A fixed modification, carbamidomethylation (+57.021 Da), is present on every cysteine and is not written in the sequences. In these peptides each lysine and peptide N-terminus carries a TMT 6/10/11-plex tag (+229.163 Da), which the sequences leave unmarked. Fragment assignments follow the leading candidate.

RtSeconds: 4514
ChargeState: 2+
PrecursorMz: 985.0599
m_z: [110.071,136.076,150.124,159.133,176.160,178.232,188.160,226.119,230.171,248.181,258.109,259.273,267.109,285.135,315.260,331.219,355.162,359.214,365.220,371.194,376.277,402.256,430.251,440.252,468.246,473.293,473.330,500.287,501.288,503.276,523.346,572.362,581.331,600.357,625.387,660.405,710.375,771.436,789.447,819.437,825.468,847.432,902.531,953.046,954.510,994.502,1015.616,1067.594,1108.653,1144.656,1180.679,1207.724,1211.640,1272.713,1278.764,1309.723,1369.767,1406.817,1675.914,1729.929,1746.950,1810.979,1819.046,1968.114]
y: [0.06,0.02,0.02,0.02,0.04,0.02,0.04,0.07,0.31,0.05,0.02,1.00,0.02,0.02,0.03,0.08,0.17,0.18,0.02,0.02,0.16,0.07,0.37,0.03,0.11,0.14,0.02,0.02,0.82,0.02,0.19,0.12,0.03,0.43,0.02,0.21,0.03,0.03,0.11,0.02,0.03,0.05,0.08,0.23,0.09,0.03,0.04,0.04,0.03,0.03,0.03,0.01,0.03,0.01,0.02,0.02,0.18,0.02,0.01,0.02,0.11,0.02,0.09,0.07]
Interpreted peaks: 376.28: y1 +K | 523.35: y2 +F | 660.41: y3 +H | 789.45: y4 +E | 902.53: y5 +I | 1015.62: y6 +I | 1144.66: y7 +E | 1272.71: y8 +Q | 1369.77: y9 +P | 359.21: b1 +E | 430.25: b2 +A | 501.29: b3 +A | 600.36: b4 +V | 825.47: b6 +PQ | 954.51: b7 +E | 1067.59: b8 +I | 1180.68: b9 +I | 1309.72: b10 +E | 771.44: y4-H2O | 331.22: a1 | 402.26: a2 | 473.29: a3 | 572.36: a4 | 226.12: internal PQ | 258.11: internal QE | 267.11: internal EH | 285.14: internal HF | 355.16: internal PQE | 371.19: internal QEI | 468.25: internal PQEI | 581.33: internal PQEII | 710.38: internal PQEIIE | 110.07: imm(H) | 230.17: tag ion
Top hit: EAAVPQEIIEHFK
Match probability: 99%
Modifications: only the fixed ones; Formula: C85[13C]8H147N19[15N]2O25; Matched intensity: 67%; Backbone bonds with an ion: 12 of 12; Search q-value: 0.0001; Protein match: Citrate synthase 2 (citZ, P39120); Protein's organism: Bacillus subtilis; Precursor neutral mass: 1968.105 Da

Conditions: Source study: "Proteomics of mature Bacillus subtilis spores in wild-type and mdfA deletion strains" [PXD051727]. The sample originates from Bacillus subtilis PY79. Conditions of this sample: strain: PY79; material: mature spores; extract: high pH reversed-phase peptide fraction; fraction: 4. Enzymatic digestion was performed using trypsin. Instrument used: Orbitrap Fusion.